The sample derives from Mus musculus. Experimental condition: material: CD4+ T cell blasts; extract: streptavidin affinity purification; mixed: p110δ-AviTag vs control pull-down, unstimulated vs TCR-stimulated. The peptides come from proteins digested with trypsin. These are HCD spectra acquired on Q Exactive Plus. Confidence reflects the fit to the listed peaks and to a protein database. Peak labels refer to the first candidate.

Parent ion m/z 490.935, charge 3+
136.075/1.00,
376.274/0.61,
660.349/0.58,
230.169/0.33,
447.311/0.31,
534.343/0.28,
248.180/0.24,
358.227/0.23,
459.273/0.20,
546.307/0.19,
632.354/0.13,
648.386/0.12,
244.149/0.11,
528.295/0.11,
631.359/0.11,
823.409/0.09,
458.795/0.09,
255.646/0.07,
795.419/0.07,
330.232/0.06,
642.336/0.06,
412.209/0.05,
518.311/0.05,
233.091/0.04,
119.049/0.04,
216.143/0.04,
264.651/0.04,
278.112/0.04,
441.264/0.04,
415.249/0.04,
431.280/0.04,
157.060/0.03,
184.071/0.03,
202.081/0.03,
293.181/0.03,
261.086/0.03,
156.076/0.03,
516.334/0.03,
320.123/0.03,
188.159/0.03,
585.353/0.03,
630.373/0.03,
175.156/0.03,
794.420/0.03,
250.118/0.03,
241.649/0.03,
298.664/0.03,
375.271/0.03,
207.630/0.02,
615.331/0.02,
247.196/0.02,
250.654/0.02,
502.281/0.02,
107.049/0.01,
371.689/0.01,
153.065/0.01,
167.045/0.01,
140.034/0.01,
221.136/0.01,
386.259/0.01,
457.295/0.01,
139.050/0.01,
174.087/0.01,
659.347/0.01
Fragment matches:
136.075 immonium Y
376.274 y(1)
660.349 b(4)
230.169 tag ion
447.311 y(2)
534.343 y(3)
358.227 b(1)
459.273 b(2)
546.307 b(3)
632.354 a(4)
648.386 y(4)
528.295 b(3)-H2O
631.359 y(4)-NH3
823.409 b(5)
795.419 a(5)
330.232 a(1)
642.336 b(4)-H2O
518.311 a(3)
278.112 int NY
441.264 b(2)-H2O
431.280 a(2)
184.071 int SN-H2O
202.081 int SN
516.334 y(3)-H2O
630.373 y(4)-H2O
794.420 y(5)-NH3
250.118 int NY-CO
174.087 int SN-CO
Potential peptides:
#1 (+229.16)-QTSNYNSAK(+229.16) 0.99
Mods: a TMT 6/10/11-plex tag on the N-terminus and a TMT 6/10/11-plex tag on K9
Formula: C57[13C]8H105N15[15N]2O21
Calculated mass: 1469.7880 Da
Backbone bonds with an ion: 8 of 8
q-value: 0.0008